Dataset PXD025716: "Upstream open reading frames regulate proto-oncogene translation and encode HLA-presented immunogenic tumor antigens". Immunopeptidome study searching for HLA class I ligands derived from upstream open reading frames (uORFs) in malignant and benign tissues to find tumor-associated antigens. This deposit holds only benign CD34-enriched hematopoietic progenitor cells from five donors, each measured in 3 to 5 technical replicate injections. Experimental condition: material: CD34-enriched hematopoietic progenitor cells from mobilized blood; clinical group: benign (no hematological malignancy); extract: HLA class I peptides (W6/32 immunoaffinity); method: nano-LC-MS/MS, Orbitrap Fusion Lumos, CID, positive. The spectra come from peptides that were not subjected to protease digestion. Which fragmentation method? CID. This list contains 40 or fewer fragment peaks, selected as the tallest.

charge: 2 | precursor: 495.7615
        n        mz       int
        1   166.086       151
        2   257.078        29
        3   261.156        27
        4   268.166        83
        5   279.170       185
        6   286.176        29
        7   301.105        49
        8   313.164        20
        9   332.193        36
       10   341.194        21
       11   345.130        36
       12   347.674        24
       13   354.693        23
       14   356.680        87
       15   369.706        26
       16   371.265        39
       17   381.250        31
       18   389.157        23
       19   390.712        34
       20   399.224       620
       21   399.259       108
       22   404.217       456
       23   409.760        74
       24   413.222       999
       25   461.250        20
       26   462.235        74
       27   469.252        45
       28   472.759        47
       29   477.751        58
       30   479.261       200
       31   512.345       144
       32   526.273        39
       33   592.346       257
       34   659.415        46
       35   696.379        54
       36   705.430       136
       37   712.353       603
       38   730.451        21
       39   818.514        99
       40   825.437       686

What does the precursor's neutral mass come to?
By the relation M = (m/z − 1.00728) × 2, M is 989.508 Da.

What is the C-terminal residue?
Residue: phenylalanine (F).

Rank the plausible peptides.
SPRGAGWLF
Estimated confidence: confident, 99%

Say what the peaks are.
b8(2+) (413.22), b8 (825.44), b7 (712.35), b8-18(2+) (404.22), y2 (279.17), y1 (166.09), b7(2+) (356.68), b5 (469.25), b6 (526.27), b7-18(2+) (347.67), b3 (341.19)
Apparently also in the isolation window: ATLLIFANK (2+, m/z 495.80): y2 (261.16), b3 (286.18), y3 (332.19), b4 (399.26), y4 (479.26), b5 (512.35), y5 (592.35), b6 (659.42), y6 (705.43), b7 (730.45), y7 (818.51)